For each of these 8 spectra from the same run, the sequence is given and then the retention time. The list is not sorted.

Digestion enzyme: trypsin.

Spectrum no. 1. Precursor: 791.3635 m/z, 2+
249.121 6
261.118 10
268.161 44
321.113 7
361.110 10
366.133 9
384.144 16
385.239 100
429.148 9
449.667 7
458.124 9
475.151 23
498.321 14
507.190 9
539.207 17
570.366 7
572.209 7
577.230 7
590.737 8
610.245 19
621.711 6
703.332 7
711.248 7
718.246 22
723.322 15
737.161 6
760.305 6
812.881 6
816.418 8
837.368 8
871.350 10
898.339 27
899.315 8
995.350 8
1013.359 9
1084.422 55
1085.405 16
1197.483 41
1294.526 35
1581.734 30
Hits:
1. EAC(+57.02)NPYYDALPAVV - 99%
Ion assignments:
249.121 6 ?
261.118 10 ?
268.161 44 int. PAV
321.113 7 ?
361.110 10 b3
366.133 9 ?
384.144 16 ?
385.239 100 y4
429.148 9 ?
449.667 7 ?
458.124 9 b4-NH3
475.151 23 b4
498.321 14 y5
507.190 9 ?
539.207 17 int. PYYD
570.366 7 ?
572.209 7 b5
577.230 7 ?
590.737 8 ?
610.245 19 int. PYYDA
621.711 6 ?
703.332 7 ?
711.248 7 ?
718.246 22 b6-NH3
723.322 15 ?
737.161 6 ?
760.305 6 ?
812.881 6 ?
816.418 8 ?
837.368 8 ?
871.350 10 ?
898.339 27 b7
899.315 8 ?
995.350 8 b8-H2O
1013.359 9 b8
1084.422 55 b9
1085.405 16 ?
1197.483 41 b10
1294.526 35 b11
1581.734 30 ?
Retention time: 72.4 min

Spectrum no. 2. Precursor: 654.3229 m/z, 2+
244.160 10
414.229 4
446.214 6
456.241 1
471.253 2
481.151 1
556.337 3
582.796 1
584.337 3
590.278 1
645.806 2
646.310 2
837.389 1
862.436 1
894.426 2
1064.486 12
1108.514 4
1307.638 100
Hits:
1. KAVDGIYDSDPK - 99%
Ion assignments:
244.160 10 ?
414.229 4 b4
446.214 6 ?
456.241 1 ?
471.253 2 b5
481.151 1 ?
556.337 3 ?
582.796 1 ?
584.337 3 b6
590.278 1 y11²⁺
645.806 2 p-NH3²⁺
646.310 2 p-NH3²⁺ isotope
837.389 1 y7
862.436 1 b8
894.426 2 y8
1064.486 12 b10
1108.514 4 y10
1307.638 100 p
Retention time: 10.2 min

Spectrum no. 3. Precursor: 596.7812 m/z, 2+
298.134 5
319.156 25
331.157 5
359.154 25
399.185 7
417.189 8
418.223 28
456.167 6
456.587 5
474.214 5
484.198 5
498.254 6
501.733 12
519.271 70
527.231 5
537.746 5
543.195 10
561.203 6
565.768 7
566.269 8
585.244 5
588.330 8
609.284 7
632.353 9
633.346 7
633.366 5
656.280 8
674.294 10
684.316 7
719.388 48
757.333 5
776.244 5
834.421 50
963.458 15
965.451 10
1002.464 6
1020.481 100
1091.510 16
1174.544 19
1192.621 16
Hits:
1. TAGEDSITVDGK - 99%
Ion assignments:
298.134 5 ?
319.156 25 y3
331.157 5 a4
359.154 25 b4
399.185 7 ?
417.189 8 ?
418.223 28 y4
456.167 6 b5-H2O
456.587 5 ?
474.214 5 ?
484.198 5 ?
498.254 6 ?
501.733 12 y10-H2O²⁺
519.271 70 y5
527.231 5 ?
537.746 5 y11-NH3²⁺
543.195 10 b6-H2O
561.203 6 b6
565.768 7 ?
566.269 8 ?
585.244 5 ?
588.330 8 ?
609.284 7 ?
632.353 9 y6
633.346 7 ?
633.366 5 ?
656.280 8 b7-H2O
674.294 10 b7
684.316 7 ?
719.388 48 y7
757.333 5 b8-H2O
776.244 5 ?
834.421 50 y8
963.458 15 y9
965.451 10 ?
1002.464 6 y10-H2O
1020.481 100 y10
1091.510 16 y11
1174.544 19 ?
1192.621 16 ?
Retention time: 12.0 min

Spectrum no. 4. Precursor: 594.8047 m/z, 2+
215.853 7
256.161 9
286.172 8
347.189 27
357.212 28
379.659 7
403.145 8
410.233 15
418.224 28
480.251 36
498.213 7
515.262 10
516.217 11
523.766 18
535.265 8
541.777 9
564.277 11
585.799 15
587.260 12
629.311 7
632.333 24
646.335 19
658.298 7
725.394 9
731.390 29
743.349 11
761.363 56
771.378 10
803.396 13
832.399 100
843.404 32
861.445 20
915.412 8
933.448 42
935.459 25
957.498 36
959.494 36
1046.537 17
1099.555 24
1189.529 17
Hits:
1. AALTADDIAKEA - 99%
Ion assignments:
215.853 7 ?
256.161 9 b3
286.172 8 int. ALT
347.189 27 y3
357.212 28 b4
379.659 7 ?
403.145 8 int. TADD
410.233 15 b5-H2O
418.224 28 y4
480.251 36 ?
498.213 7 ?
515.262 10 y10-NH3²⁺
516.217 11 ?
523.766 18 y10²⁺
535.265 8 ?
541.777 9 b11-NH3²⁺
564.277 11 ?
585.799 15 p-H2O²⁺
587.260 12 ?
629.311 7 y6-NH3
632.333 24 ?
646.335 19 y6
658.298 7 b7
725.394 9 ?
731.390 29 ?
743.349 11 y7-H2O
761.363 56 y7
771.378 10 b8
803.396 13 ?
832.399 100 y8
843.404 32 ?
861.445 20 ?
915.412 8 ?
933.448 42 y9
935.459 25 ?
957.498 36 ?
959.494 36 ?
1046.537 17 y10
1099.555 24 b11
1189.529 17 ?
Retention time: 31.6 min

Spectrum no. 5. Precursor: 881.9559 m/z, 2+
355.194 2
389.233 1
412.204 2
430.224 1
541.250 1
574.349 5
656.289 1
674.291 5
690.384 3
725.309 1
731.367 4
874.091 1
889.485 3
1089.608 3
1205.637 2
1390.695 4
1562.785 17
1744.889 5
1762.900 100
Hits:
1. TVTAGEDSITVDGKEIK - 99%
Ion assignments:
355.194 2 b4-H2O
389.233 1 y3
412.204 2 ?
430.224 1 b5
541.250 1 b6-H2O
574.349 5 y5
656.289 1 b7-H2O
674.291 5 b7
690.384 3 ?
725.309 1 ?
731.367 4 y14²⁺
874.091 1 ?
889.485 3 y8
1089.608 3 y10
1205.637 2 ?
1390.695 4 y13
1562.785 17 y15
1744.889 5 ?
1762.900 100 ?
Retention time: 27.8 min

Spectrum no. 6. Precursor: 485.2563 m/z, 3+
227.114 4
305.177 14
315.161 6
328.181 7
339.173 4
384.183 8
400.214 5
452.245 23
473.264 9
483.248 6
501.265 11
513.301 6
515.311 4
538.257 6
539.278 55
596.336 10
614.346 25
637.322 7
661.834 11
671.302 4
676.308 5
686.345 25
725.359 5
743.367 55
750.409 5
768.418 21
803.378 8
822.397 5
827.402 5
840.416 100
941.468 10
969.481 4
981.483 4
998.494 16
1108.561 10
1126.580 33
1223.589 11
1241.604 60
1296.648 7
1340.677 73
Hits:
1. IVDKGTPGFSFGTK - 99%
Ion assignments:
227.114 4 ?
305.177 14 y3
315.161 6 ?
328.181 7 b3
339.173 4 ?
384.183 8 ?
400.214 5 int. VDKG
452.245 23 y4
473.264 9 ?
483.248 6 ?
501.265 11 ?
513.301 6 b5
515.311 4 ?
538.257 6 ?
539.278 55 y5
596.336 10 b6-H2O
614.346 25 b6
637.322 7 ?
661.834 11 y13-H2O²⁺
671.302 4 ?
676.308 5 ?
686.345 25 y6
725.359 5 y7-H2O
743.367 55 y7
750.409 5 b8-H2O
768.418 21 b8
803.378 8 ?
822.397 5 y8-H2O
827.402 5 ?
840.416 100 y8
941.468 10 y9
969.481 4 ?
981.483 4 ?
998.494 16 y10
1108.561 10 y11-H2O
1126.580 33 y11
1223.589 11 y12-H2O
1241.604 60 y12
1296.648 7 ?
1340.677 73 y13
Retention time: 28.5 min

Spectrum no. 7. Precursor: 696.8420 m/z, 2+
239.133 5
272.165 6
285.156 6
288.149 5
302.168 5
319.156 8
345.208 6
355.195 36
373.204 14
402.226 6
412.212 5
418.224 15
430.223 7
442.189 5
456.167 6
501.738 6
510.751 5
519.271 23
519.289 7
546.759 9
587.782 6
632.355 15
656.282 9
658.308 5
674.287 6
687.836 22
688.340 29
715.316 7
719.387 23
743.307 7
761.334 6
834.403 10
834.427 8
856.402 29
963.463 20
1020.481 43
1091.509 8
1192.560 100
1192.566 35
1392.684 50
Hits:
1. TVTAGEDSITVDGK - 99%
Ion assignments:
239.133 5 ?
272.165 6 ?
285.156 6 ?
288.149 5 ?
302.168 5 b3
319.156 8 y3
345.208 6 a4
355.195 36 b4-H2O
373.204 14 b4
402.226 6 ?
412.212 5 b5-H2O
418.224 15 y4
430.223 7 b5
442.189 5 ?
456.167 6 ?
501.738 6 y10-H2O²⁺
510.751 5 y10²⁺
519.271 23 y5
519.289 7 ?
546.759 9 ?
587.782 6 y12-H2O²⁺
632.355 15 y6
656.282 9 b7-H2O
658.308 5 ?
674.287 6 b7
687.836 22 p-H2O²⁺
688.340 29 p-NH3²⁺
715.316 7 ?
719.387 23 y7
743.307 7 b8-H2O
761.334 6 b8
834.403 10 ?
834.427 8 y8
856.402 29 b9-H2O
963.463 20 y9
1020.481 43 y10
1091.509 8 y11
1192.560 100 ?
1192.566 35 y12
1392.684 50 ?
Retention time: 20.5 min

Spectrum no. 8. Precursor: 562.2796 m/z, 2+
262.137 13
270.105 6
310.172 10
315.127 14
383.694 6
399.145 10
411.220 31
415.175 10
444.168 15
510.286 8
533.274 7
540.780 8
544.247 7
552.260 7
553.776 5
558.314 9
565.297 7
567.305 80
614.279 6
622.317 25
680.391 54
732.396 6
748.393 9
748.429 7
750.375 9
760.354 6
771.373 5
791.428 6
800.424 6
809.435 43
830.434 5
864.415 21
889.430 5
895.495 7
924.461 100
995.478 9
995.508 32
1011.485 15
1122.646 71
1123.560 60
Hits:
1. (+57.02)-AADELGVTYK - 90%
Ion assignments:
262.137 13 ?
270.105 6 ?
310.172 10 y2
315.127 14 b3
383.694 6 ?
399.145 10 ?
411.220 31 y3
415.175 10 int. DELG
444.168 15 b4
510.286 8 y4
533.274 7 ?
540.780 8 ?
544.247 7 ?
552.260 7 ?
553.776 5 p-NH3²⁺
558.314 9 ?
565.297 7 ?
567.305 80 y5
614.279 6 b6
622.317 25 ?
680.391 54 y6
732.396 6 ?
748.393 9 ?
748.429 7 ?
750.375 9 ?
760.354 6 ?
771.373 5 ?
791.428 6 y7-H2O
800.424 6 ?
809.435 43 y7
830.434 5 ?
864.415 21 ?
889.430 5 ?
895.495 7 ?
924.461 100 y8
995.478 9 ?
995.508 32 y9
1011.485 15 ?
1122.646 71 ?
1123.560 60 ?
Retention time: 19.8 min